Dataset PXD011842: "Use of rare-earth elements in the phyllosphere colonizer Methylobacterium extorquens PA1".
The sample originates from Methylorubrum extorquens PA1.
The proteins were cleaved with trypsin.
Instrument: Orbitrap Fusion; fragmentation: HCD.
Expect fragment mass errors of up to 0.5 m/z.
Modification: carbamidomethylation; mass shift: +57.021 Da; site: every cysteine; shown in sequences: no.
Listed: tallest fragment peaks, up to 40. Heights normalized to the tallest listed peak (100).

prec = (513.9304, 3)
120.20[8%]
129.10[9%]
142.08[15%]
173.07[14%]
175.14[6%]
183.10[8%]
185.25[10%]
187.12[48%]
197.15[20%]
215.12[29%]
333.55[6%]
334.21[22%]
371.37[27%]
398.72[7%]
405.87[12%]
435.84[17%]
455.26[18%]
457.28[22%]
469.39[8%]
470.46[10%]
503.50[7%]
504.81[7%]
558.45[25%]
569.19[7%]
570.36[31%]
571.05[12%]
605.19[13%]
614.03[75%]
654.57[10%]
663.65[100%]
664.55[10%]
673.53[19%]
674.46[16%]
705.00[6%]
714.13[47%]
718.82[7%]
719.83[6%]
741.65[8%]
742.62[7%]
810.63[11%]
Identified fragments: 175.14 -> y1, 457.28 -> y4, 558.45 -> y5, 673.53 -> y6, 810.63 -> y7, 405.87 -> y7²⁺, 470.46 -> y8²⁺, 570.36 -> y10²⁺, 614.03 -> y11²⁺, 663.65 -> y12²⁺, 714.13 -> y13²⁺, 215.12 -> b2, 504.81 -> y9-H2O²⁺, 705.00 -> y13-H2O²⁺, 197.15 -> b2-H2O, 187.12 -> a2
Candidates, best first: {"ITVSLSEHDTPQGR": "99%"}
Molecular formula: C64H106N20O24
Monoisotopic mass: 1538.7689 Da
Error: +0.3 ppm
Matched intensity: 63%
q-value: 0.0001
Observed mass: 1538.769 Da
Residues the ladder does not order: L5-S6, P11-G13